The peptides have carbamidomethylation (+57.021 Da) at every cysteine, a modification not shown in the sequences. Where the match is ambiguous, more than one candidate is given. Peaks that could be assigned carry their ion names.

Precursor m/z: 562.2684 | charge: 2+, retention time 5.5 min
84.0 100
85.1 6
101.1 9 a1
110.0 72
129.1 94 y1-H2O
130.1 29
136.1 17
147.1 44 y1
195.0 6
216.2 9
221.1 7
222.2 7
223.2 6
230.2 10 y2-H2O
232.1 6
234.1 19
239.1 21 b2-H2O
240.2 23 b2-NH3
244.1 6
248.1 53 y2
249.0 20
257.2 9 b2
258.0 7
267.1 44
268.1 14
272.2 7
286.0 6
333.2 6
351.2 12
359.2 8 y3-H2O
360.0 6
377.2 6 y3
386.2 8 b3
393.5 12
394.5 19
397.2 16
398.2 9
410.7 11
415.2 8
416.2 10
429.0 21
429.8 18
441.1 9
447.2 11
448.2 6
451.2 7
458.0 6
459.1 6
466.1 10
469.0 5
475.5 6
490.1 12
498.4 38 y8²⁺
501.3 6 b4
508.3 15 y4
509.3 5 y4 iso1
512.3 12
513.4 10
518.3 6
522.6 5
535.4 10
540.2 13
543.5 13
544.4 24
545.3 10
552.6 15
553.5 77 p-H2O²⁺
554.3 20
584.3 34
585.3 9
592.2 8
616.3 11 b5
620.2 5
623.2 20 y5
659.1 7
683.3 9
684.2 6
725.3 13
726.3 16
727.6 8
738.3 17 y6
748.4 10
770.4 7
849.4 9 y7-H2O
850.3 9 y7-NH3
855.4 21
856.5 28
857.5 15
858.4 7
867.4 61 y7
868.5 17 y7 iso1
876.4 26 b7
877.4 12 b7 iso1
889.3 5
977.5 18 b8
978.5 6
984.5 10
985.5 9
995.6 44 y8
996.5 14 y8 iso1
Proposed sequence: KKEDDMETK
Est. probability: 0.99
Other candidates: -
Monoisotopic mass: 1122.5227 Da; Intensity explained: 41%; Bond coverage: 8 of 8; Taxon: Homo sapiens; Neutral mass: 1122.522 Da; Residues whose order the peaks leave open: none

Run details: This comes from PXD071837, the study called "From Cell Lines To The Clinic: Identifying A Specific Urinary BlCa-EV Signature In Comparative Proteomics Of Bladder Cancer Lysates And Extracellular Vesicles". The sample is from Homo sapiens. The digesting enzyme was trypsin. Instrument and fragmentation method: Orbitrap Eclipse, HCD. Expect fragment mass errors of up to 0.5 m/z.